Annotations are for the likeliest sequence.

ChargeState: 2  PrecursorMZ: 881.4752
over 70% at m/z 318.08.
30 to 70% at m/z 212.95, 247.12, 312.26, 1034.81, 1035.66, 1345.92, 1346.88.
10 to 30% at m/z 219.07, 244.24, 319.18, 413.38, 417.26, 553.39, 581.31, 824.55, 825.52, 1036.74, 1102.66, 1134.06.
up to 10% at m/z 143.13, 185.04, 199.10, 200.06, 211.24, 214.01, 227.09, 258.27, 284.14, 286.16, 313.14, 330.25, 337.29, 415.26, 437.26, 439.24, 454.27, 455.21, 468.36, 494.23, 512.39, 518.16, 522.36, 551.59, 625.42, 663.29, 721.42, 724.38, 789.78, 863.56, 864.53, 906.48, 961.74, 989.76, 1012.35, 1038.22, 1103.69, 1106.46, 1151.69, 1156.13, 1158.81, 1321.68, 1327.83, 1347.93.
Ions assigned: y2 +PK = 244.24, y7 = 824.55, y9 +PL = 1034.81, y9(2+) = 518.16, y12 +PDV = 1345.92, b2 +DM = 247.12, b3 +A = 318.08, b4 +V = 417.26, b8 = 825.52, b10 +LP = 1035.66, y4-NH3 = 468.36, y12-H2O = 1327.83, a2 = 219.07, b10 13C = 1036.74, y12 13C = 1346.88
Sequences that fit:
1. DMAVPDVPLPELQLPK | near certain, 99%
Bond coverage: 8 of 15
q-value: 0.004
From protein: Periaxin (Prx, O55103)
Taxon: Mus musculus
Neutral mass: 1760.936 Da

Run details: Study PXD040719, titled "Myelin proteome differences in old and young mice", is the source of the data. Biological source: Mus musculus. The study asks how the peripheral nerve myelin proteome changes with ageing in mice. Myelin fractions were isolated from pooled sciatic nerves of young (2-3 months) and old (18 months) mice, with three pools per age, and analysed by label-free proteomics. The digest was prepared with trypsin. The fragmentation method was HCD, and the measurements were made on Orbitrap Fusion Lumos. Fragment masses are of low resolution, good to about 0.5 m/z.